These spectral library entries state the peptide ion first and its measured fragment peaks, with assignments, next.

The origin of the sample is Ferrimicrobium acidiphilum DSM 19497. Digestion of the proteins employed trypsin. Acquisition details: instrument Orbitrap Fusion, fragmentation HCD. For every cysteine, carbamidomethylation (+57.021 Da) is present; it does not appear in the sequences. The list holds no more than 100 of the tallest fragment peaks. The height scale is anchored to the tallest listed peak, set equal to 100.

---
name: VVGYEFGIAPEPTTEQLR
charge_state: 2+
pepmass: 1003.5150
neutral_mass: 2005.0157
MZ: [171.149, 173.384, 182.331, 193.097, 199.143, 221.093, 232.323, 237.979, 256.164, 288.202, 293.113, 350.135, 391.235, 416.260, 421.207, 449.204, 497.206, 503.254, 548.277, 551.254, 554.225, 568.278, 571.294, 584.315, 596.273, 605.293, 619.325, 625.268, 635.276, 646.347, 650.319, 653.294, 667.319, 695.340, 709.368, 721.353, 722.380, 724.361, 738.368, 752.364, 766.379, 820.429, 837.426, 844.452, 865.441, 936.483, 937.483, 973.498, 994.515, 999.492, 1053.531, 1070.549, 1124.568, 1141.585, 1254.668, 1307.689, 1308.694, 1311.691, 1422.758, 1458.760, 1587.802, 1617.886, 1618.925, 1807.860, 1808.920]
h: [2.0, 3.4, 1.4, 3.2, 2.6, 2.8, 1.6, 1.5, 3.0, 1.9, 2.0, 3.0, 3.9, 2.7, 1.9, 5.6, 3.2, 1.9, 4.2, 2.6, 2.2, 3.1, 2.8, 4.0, 4.6, 1.7, 4.0, 1.8, 1.6, 2.4, 2.3, 2.3, 4.3, 2.7, 6.0, 1.8, 1.7, 2.5, 3.1, 4.6, 4.9, 1.9, 5.7, 18.7, 4.2, 2.7, 3.2, 2.5, 2.0, 2.0, 2.6, 100.0, 2.4, 71.9, 12.0, 4.3, 9.7, 30.8, 2.3, 20.1, 10.0, 4.0, 4.3, 2.3, 2.5]
annotation: ["a2", null, null, "int GY-CO", "b2", "int GY", null, null, "b3", "y2", "int YE", "int GYE", null, "y3", null, "int VGYE", "int GYEF", null, "b5", null, null, null, "y10²⁺", null, null, null, "y11-NH3²⁺", null, null, "y5", null, null, null, "b6", null, null, null, null, null, "b7", null, null, null, "y7", "b8", "b9", null, "y8", "p-H2O²⁺", null, "y9-NH3", "y9", "y10-NH3", "y10", "y11", null, null, "y12", null, "y13", "y14", null, null, "y16", null]
Est. probability: 0.99

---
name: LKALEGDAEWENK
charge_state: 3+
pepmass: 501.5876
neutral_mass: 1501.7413
MZ: [129.102, 130.050, 130.065, 147.112, 157.133, 159.091, 172.115, 173.055, 173.091, 173.405, 175.118, 185.128, 187.071, 187.089, 198.086, 201.087, 209.093, 215.138, 217.137, 219.133, 226.119, 228.134, 241.670, 242.186, 243.135, 244.094, 244.130, 261.156, 280.129, 284.087, 288.642, 298.118, 302.097, 307.179, 312.156, 313.223, 316.124, 327.129, 337.153, 341.218, 355.122, 364.203, 372.187, 373.133, 373.186, 376.718, 385.724, 387.200, 390.198, 398.312, 424.257, 426.308, 441.241, 442.264, 470.262, 484.172, 486.220, 499.282, 527.282, 541.251, 555.349, 557.302, 558.305, 559.242, 563.796, 564.303, 576.279, 581.366, 596.303, 612.355, 614.323, 628.324, 628.824, 647.337, 667.341, 685.356, 686.339, 687.311, 695.338, 705.321, 709.385, 713.345, 727.398, 740.336, 757.418, 758.427, 759.427, 776.358, 780.424, 798.436, 814.393, 891.390, 909.464, 927.481, 930.394, 948.407, 1059.436, 1077.464, 1078.453, 1113.556]
h: [33.6, 2.9, 3.9, 6.2, 5.6, 18.6, 3.7, 3.2, 6.4, 5.2, 2.7, 6.7, 4.2, 2.3, 2.2, 9.2, 2.2, 5.7, 12.8, 3.0, 6.0, 2.9, 2.6, 11.9, 6.0, 3.3, 7.0, 33.4, 12.5, 4.2, 5.5, 5.2, 3.3, 3.1, 2.3, 6.5, 4.7, 3.5, 2.7, 7.8, 2.8, 10.4, 18.2, 2.2, 2.9, 3.3, 7.1, 3.3, 17.6, 2.8, 4.9, 4.5, 3.2, 4.8, 5.7, 2.2, 7.9, 5.8, 2.4, 2.5, 8.1, 5.2, 10.8, 4.1, 2.5, 2.9, 100.0, 2.3, 5.2, 13.0, 13.0, 7.8, 11.7, 4.0, 6.1, 12.7, 6.5, 23.4, 6.0, 41.1, 4.6, 3.9, 42.8, 3.1, 3.0, 7.5, 8.3, 18.3, 4.0, 25.3, 4.4, 5.8, 5.2, 13.3, 2.6, 9.4, 2.7, 2.7, 4.0, 3.3]
annotation: ["y1-H2O", null, null, "y1", "int AL-CO", "immonium W", null, "int GD", "int AE-CO", null, null, "int AL", "int EG", "y3-NH3²⁺", null, "int AE", null, "int LE-CO", null, null, null, null, null, "b2", "int LE", "int EN", "y2-NH3", "y2", "y4-NH3²⁺", "int EGD-H2O", "y4²⁺", null, "int EGD", null, null, "b3", null, null, null, null, null, "b7²⁺", "y3-H2O", "int EGDA", null, null, null, null, "y3", "a4", null, "b4", null, "int KALE", null, null, null, null, null, null, "b5", null, null, null, null, null, "y4", null, null, null, null, null, null, null, null, null, null, "y5-H2O", "y12²⁺", "y5", "b7-H2O", null, "b7", null, null, null, null, "y6", "b8-H2O", "b8", null, "y7", "b9-H2O", "b9", "y8-H2O", "y8", "y9-H2O", null, null, "b10"]
Est. probability: 0.99